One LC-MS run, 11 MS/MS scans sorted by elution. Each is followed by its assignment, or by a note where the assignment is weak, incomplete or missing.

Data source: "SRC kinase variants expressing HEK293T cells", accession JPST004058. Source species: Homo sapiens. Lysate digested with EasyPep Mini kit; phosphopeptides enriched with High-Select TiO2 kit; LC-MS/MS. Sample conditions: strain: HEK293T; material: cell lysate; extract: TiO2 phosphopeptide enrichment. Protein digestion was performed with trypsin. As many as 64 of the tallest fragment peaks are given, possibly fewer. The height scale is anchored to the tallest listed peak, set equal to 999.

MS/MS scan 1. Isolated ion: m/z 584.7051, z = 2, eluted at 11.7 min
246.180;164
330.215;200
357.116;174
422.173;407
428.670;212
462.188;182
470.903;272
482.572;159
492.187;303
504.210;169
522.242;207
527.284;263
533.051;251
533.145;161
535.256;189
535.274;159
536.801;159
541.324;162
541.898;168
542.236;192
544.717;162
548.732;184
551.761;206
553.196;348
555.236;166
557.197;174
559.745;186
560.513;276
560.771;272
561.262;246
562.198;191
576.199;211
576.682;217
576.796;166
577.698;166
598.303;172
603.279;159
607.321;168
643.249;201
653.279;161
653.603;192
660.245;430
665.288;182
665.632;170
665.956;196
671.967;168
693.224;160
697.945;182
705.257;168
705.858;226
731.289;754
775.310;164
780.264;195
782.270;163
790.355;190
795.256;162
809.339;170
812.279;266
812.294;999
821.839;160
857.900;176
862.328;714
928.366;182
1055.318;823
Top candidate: LY(ph)C(cam)ETC(cam)DK, probability 0.90
Fragment ions: {"812.294": "y6", "1055.318": "y7", "422.173": "y3", "576.199": "precursor-17(2+)", "357.116": "b2", "795.256": "y6-17"}

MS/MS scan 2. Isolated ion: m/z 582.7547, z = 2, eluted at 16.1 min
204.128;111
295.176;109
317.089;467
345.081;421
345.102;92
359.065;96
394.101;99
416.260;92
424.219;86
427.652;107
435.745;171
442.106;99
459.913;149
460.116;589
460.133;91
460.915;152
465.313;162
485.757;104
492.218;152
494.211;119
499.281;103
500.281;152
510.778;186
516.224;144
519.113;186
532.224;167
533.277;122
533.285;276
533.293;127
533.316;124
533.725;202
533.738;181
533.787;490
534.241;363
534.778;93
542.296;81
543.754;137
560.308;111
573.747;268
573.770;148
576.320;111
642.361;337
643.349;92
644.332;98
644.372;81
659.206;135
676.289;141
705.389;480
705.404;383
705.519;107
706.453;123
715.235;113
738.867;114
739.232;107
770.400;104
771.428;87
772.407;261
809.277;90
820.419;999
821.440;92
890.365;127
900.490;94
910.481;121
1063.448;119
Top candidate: TY(ph)DPEGFKK, probability 0.90
Fragment ions: {"820.419": "y7", "460.116": "b3", "705.389": "y6", "317.089": "a2", "345.081": "b2", "573.747": "precursor-18(2+)", "532.224": "y8(2+)", "1063.448": "y8", "442.106": "b3-18"}

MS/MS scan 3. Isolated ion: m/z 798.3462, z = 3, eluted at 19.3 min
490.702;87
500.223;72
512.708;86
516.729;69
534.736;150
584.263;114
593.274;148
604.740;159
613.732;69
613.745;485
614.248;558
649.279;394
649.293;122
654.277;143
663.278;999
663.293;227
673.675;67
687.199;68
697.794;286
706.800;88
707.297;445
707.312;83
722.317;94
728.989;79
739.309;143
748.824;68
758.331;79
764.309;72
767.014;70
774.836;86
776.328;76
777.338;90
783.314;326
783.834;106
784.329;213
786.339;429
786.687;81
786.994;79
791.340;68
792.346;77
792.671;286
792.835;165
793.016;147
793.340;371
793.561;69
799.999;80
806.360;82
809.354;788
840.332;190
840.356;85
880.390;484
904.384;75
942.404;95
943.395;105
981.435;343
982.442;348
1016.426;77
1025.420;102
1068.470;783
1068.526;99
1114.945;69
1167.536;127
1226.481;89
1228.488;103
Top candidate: RTGGPAY(ph)GPSSDVSTASETESEK, probability 0.90
Fragment ions: {"663.278": "b13(2+)", "809.354": "y7", "1068.470": "y10", "614.248": "b12(2+) 13C", "613.745": "b12(2+)", "880.390": "y8", "982.442": "y9 13C", "981.435": "y9", "783.314": "b7", "697.794": "b14-18(2+)", "792.671": "precursor-17(3+)", "784.329": "b16-17(2+)", "840.332": "b8", "792.835": "b16(2+)", "604.740": "b12-18(2+)", "534.736": "y10(2+)", "593.274": "y5", "654.277": "b13-18(2+)", "1167.536": "y11", "584.263": "y11(2+)", "783.834": "b16-18(2+)", "942.404": "b19-18(2+)", "722.317": "y6", "777.338": "y15(2+)", "1226.481": "b12", "706.800": "b14(2+)", "512.708": "b10(2+)", "792.346": "precursor-18(3+)", "1114.945": "b22-18(2+)", "791.340": "y7-18"}

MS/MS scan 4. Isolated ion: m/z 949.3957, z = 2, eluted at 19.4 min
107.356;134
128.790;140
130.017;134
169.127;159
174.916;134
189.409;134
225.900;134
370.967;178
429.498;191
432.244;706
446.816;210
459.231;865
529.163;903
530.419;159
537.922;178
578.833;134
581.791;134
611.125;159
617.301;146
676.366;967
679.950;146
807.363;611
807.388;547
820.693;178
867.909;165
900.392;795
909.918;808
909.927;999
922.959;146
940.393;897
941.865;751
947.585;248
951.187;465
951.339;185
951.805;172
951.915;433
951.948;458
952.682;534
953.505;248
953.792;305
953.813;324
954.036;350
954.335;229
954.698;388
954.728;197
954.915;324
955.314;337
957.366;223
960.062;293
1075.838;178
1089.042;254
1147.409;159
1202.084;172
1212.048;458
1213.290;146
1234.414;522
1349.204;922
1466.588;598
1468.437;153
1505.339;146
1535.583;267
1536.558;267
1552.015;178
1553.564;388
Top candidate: RAETFAGY(ph)DC(cam)TNSPTK, probability 0.55; else another sequence or form, probability 0.45
Fragment ions: {"940.393": "precursor-18(2+)", "900.392": "precursor-98(2+)", "432.244": "y4", "807.363": "y7", "1234.414": "b10-17", "1553.564": "b13", "1535.583": "b13-18", "1536.558": "b13-17", "1147.409": "y9-18"}

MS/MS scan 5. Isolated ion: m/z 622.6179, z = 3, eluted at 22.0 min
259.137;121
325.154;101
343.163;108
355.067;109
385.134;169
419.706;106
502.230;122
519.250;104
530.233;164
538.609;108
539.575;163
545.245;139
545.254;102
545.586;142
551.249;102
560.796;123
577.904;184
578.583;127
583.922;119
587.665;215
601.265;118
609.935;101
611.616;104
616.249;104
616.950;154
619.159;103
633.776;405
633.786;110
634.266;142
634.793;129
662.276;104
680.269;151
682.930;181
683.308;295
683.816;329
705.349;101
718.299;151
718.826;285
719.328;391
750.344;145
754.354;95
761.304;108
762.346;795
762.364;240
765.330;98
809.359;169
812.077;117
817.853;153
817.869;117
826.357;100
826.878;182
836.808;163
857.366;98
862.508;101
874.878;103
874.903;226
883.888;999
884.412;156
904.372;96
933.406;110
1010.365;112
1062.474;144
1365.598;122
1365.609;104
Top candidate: VDQSAVGFEY(ph)QGKTEK, probability 0.90
Fragment ions: {"883.888": "y15(2+)", "762.346": "y13(2+)", "633.776": "y10(2+)", "719.328": "y12(2+) 13C", "683.816": "y11(2+) 13C", "683.308": "y11(2+)", "718.826": "y12(2+)", "616.950": "precursor-17(3+)", "817.853": "y14-17(2+)", "933.406": "y7", "343.163": "b3", "1365.609": "y11", "874.878": "y15-18(2+)", "551.249": "y14(3+)", "325.154": "b3-18"}

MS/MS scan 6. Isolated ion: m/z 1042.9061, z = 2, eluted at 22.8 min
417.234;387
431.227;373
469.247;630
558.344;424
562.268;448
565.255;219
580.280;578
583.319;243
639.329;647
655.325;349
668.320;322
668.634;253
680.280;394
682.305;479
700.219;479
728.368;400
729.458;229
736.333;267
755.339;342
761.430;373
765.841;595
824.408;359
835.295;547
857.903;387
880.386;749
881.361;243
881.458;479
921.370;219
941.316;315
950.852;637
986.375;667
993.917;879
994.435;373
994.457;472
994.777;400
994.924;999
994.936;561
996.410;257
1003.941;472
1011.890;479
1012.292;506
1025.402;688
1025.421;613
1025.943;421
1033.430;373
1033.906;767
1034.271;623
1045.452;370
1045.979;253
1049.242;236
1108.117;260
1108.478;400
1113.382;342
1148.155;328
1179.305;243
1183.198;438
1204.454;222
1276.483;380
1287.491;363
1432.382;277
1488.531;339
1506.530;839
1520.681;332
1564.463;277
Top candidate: LATMYSS(ph)GSPEGGSDSSESR, probability 0.35; else LATMYSSGS(ph)PEGGSDSSESR, probability 0.35; else LATMYS(ph)SGSPEGGSDSSESR, probability 0.15; else another sequence or form, probability 0.15
Positional isomers that this scan does not fully resolve.
Fragment ions (top candidate): {"993.917": "precursor-98(2+)", "1033.906": "precursor-18(2+)", "880.386": "b9-98", "986.375": "y19(2+)", "950.852": "y18(2+)", "580.280": "b5", "562.268": "b5-18", "680.280": "y6", "1488.531": "y15-17", "736.333": "b7-98", "881.361": "y9", "1204.454": "b11", "565.255": "y5"}

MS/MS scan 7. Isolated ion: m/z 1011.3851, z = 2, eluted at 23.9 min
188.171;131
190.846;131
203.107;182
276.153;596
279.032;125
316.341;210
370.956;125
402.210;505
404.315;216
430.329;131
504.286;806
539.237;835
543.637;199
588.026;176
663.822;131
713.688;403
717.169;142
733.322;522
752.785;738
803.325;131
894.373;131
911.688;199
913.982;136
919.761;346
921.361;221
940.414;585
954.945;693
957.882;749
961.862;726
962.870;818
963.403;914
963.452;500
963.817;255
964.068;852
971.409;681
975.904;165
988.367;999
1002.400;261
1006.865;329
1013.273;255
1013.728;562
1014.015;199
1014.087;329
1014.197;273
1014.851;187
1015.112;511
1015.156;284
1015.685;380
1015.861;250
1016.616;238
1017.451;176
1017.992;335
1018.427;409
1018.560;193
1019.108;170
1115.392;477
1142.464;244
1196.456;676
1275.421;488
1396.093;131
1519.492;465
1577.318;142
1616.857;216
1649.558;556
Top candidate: (pyro)-QY(ph)SDRLEC(cam)C(cam)ENEVEK, probability 0.85; else another sequence or form, probability 0.15
Fragment ions: {"1196.456": "y9", "276.153": "y2", "733.322": "y11(2+)", "1275.421": "b9", "1115.392": "b8"}

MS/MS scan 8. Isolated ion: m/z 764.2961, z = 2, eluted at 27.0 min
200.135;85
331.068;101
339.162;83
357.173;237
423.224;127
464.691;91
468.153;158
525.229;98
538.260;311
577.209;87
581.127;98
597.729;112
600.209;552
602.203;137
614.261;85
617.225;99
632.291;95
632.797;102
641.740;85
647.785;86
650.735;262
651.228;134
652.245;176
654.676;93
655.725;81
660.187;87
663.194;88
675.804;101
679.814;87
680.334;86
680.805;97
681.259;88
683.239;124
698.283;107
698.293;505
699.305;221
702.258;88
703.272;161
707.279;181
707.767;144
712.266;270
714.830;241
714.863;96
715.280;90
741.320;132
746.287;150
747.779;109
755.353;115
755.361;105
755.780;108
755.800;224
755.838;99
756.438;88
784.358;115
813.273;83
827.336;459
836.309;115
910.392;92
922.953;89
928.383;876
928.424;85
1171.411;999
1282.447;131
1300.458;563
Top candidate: NLEY(ph)TEC(cam)DTFR, probability 0.99
Fragment ions: {"1171.411": "y8", "928.383": "y7", "1300.458": "y9", "600.209": "b4", "698.293": "y5", "827.336": "y6", "538.260": "y4", "650.735": "y9(2+)", "357.173": "b3", "707.279": "y10(2+)", "1282.447": "y9-18", "683.239": "b5-18", "755.780": "precursor-17(2+)", "464.691": "y7(2+)", "681.259": "y5-17", "577.209": "y8-18(2+)", "339.162": "b3-18", "813.273": "b6-17"}

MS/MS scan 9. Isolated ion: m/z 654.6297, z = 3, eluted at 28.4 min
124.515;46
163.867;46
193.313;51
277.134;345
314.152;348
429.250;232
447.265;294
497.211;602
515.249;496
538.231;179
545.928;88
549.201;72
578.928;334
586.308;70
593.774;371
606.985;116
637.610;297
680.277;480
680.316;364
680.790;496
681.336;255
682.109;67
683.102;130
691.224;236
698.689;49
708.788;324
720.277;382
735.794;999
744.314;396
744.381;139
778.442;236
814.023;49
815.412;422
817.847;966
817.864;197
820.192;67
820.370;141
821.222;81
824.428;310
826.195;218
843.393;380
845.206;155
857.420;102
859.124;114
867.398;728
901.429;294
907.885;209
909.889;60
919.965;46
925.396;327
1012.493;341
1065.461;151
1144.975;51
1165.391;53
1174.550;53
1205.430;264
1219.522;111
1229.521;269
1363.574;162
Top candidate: LDVFQSY(ph)QSATHEQTK, probability 0.90
Fragment ions: {"735.794": "y12-17(2+)", "817.847": "y13(2+)", "515.249": "y9(2+)", "680.277": "y11(2+)", "744.314": "y12(2+)", "901.429": "y8", "1219.522": "b10"}

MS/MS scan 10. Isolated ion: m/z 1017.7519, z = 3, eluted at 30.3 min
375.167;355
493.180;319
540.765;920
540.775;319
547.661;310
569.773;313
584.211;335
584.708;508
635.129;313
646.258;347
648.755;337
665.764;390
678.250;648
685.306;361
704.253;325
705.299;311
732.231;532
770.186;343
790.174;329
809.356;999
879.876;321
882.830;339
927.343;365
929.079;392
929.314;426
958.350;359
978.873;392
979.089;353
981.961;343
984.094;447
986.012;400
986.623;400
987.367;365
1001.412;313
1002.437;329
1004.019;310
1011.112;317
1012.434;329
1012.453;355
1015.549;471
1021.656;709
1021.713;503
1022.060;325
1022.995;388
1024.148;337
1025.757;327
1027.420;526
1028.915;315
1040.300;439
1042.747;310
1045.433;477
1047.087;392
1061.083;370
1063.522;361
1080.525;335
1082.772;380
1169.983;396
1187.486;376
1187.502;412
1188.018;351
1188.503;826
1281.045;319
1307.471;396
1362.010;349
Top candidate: TC(cam)ETGEPM(ox)EAESGDTSSEGPAQVY(ph)LPGR, probability 0.60; else another sequence or form, probability 0.40
Fragment ions: {"540.765": "y9(2+)", "678.250": "b6", "1187.502": "y22(2+)", "685.306": "y5", "1080.525": "y9"}

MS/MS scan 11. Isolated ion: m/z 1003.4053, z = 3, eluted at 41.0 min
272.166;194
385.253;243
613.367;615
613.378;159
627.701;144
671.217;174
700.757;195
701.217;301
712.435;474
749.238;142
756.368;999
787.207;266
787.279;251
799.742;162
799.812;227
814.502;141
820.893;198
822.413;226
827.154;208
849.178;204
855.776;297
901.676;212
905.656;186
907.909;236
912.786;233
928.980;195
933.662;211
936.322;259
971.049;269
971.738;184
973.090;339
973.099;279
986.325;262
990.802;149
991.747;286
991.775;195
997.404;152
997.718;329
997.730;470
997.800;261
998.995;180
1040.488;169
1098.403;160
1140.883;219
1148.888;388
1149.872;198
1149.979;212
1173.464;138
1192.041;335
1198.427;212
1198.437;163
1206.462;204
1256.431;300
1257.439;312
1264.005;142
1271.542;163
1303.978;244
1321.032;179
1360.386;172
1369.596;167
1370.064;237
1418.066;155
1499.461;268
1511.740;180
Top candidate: HS(ph)TSGTDEGEDGDEPDDGSNDVVDLLPR, probability 0.30; else HSTS(ph)GTDEGEDGDEPDDGSNDVVDLLPR, probability 0.30; else HSTSGT(ph)DEGEDGDEPDDGSNDVVDLLPR, probability 0.15; else HST(ph)SGTDEGEDGDEPDDGSNDVVDLLPR, probability 0.15
Positional isomers that this scan does not fully resolve.
Fragment ions (top candidate): {"756.368": "y14(2+)", "613.367": "y5", "712.435": "y6", "997.730": "precursor-17(3+)", "1148.888": "b22(2+)", "1303.978": "b25-17(2+)", "385.253": "y3", "912.786": "b17(2+)", "1198.427": "b23(2+)", "820.893": "y15(2+)", "1511.740": "y14", "1098.403": "b11-98", "997.404": "precursor-18(3+)", "749.238": "b14(2+)"}